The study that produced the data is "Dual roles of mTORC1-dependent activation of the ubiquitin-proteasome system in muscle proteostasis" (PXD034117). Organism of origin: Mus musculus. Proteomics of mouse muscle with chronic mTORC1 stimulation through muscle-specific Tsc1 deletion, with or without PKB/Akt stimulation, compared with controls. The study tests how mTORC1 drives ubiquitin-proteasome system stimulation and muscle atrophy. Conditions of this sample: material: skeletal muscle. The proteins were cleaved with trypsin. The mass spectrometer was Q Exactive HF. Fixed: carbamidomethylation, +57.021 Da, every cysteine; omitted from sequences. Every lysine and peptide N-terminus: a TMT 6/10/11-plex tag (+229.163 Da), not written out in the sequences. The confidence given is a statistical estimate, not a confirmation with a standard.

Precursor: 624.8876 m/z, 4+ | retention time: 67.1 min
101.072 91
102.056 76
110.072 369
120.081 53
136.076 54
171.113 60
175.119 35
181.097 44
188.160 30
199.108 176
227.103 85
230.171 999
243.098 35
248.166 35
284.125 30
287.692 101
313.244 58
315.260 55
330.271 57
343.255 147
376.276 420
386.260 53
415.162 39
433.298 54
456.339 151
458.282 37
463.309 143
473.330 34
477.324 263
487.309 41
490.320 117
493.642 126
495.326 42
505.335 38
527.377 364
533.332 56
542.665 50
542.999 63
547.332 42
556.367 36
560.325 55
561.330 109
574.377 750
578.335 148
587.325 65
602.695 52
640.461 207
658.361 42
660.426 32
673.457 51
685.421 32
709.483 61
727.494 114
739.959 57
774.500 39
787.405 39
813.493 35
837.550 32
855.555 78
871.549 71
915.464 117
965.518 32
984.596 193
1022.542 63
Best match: LLALSQEHKFPTVPTK (prob. 99%)
Mods: only the fixed ones | Calculated mass: 2495.5084 Da | Precursor error: +5.2 ppm | Protein match: Myomesin-1 (Myom1, Q62234)
Peak labels:
101.072 91 imm. Q
102.056 76 imm. E
110.072 369 imm. H
120.081 53 imm. F
136.076 54 n/a
171.113 60 int. PT-CO
175.119 35 n/a
181.097 44 int. PT-H2O
188.160 30 n/a
199.108 176 int. PT
227.103 85 n/a
230.171 999 intact tag
243.098 35 n/a
248.166 35 n/a
284.125 30 n/a
287.692 101 y3²⁺
313.244 58 n/a
315.260 55 a1
330.271 57 n/a
343.255 147 b1
376.276 420 y1
386.260 53 n/a
415.162 39 n/a
433.298 54 n/a
456.339 151 b2
458.282 37 n/a
463.309 143 n/a
473.330 34 n/a
477.324 263 y2
487.309 41 n/a
490.320 117 n/a
493.642 126 b9³⁺
495.326 42 int. HK
505.335 38 int. KF
527.377 364 b3
533.332 56 n/a
542.665 50 b10³⁺
542.999 63 b10³⁺ 13C
547.332 42 n/a
556.367 36 y3-H2O
560.325 55 n/a
561.330 109 b8²⁺
574.377 750 y3
578.335 148 n/a
587.325 65 n/a
602.695 52 n/a
640.461 207 b4
658.361 42 n/a
660.426 32 n/a
673.457 51 n/a
685.421 32 n/a
709.483 61 b5-H2O
727.494 114 b5
739.959 57 b9²⁺
774.500 39 y5
787.405 39 n/a
813.493 35 b10²⁺
837.550 32 n/a
855.555 78 b6
871.549 71 y6
915.464 117 n/a
965.518 32 n/a
984.596 193 b7
1022.542 63 n/a